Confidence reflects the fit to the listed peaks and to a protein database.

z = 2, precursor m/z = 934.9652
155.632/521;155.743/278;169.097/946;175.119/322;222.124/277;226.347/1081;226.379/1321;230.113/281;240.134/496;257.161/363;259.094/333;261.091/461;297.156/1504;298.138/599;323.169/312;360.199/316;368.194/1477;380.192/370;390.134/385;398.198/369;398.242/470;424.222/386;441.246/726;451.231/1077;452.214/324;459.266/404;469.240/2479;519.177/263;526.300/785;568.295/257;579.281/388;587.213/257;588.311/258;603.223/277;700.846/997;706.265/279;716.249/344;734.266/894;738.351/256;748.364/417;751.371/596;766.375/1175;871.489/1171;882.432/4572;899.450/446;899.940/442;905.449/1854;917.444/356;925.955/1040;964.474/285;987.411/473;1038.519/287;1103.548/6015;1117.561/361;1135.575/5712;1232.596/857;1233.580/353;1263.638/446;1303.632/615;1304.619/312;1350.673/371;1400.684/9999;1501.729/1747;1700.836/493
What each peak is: 175.119 = y1+ +R; 360.199 = y3+ +GQ; 459.266 = y4+ +V; 588.311 = y5+ +E; 751.371 = y6+ +Y; 905.449 = y8+ +PG; 1103.548 = y10+ +PT; 1232.596 = y11+ +E; 1303.632 = y12+ +A; 1400.684 = y13+ +P; 700.846 = y13++; 1501.729 = y14+ +T; 1700.836 = y16+ +AQ; 899.450 = y17++ +P; 169.097 = b2+ +AP; 240.134 = b3+ +A; 368.194 = b4+ +Q; 469.240 = b5+ +T; 766.375 = b8+ +PAE; 964.474 = b10+ +PT; 222.124 = b3-H2O+; 451.231 = b5-H2O+; 452.214 = b5-NH3+; 748.364 = b8-H2O+; 441.246 = a5+; 925.955 = parent-H2O++; 230.113 = int(QT); 297.156 = int(PAQ); 298.138 = int(PAE)
Proposed peptide: APAQTPAEPTPGYEVGQR (confidence 99%)
Molecular formula: C81H125N23O28 | Calculated monoisotopic mass: 1867.9064 Da | Explained intensity: 60% | Backbone bonds with an ion: 14 of 17 | Source protein: Tuberin (TSC2, P49815) | Residues: 1776-1793 | Organism: Homo sapiens | Measured neutral mass: 1867.916 Da | Order not fixed by the main ion series: P9-T10, P11-G12, G16-Q17

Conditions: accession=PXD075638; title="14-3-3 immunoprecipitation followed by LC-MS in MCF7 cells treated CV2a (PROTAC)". The sample is from Homo sapiens. Peptides were produced with trypsin as the protease. Spectra were acquired by HCD fragmentation; the instrument was Orbitrap Exploris 480.